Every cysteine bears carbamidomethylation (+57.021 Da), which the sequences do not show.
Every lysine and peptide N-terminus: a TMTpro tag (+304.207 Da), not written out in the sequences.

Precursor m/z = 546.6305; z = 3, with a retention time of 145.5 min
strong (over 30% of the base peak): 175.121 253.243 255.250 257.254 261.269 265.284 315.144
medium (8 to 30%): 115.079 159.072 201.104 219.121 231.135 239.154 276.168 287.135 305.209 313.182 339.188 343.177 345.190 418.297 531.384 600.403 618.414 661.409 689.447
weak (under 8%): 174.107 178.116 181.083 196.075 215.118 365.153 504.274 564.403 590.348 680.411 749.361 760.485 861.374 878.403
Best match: ILSAAENMLDTR
Certainty: confident, 99%
PTMs: only the fixed ones; Elemental formula: C63[13C]7H121N17[15N]2O23S; Calculated monoisotopic mass: 1636.8779 Da; Bonds covered: 9 of 11; Neutral mass: 1636.870 Da
Fragment annotation: 175.121 = y1, 276.168 = y2, 418.297 = b1, 504.274 = y4, 531.384 = b2, 600.403 = b3-H2O, 618.414 = b3, 689.447 = b4, 749.361 = y6, 760.485 = b5, 861.374 = y7-NH3, 878.403 = y7

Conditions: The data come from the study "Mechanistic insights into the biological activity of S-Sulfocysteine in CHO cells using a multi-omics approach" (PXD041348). The sample was prepared from Cricetulus griseus. Recorded for this sample: run type: fraction series; strain: CHO-K1 GS; material: cells; extract: tryptic peptides, high pH reversed-phase fraction; fraction: fraction 3. Peptides were produced with trypsin as the protease. Acquisition was done on timsTOF Pro.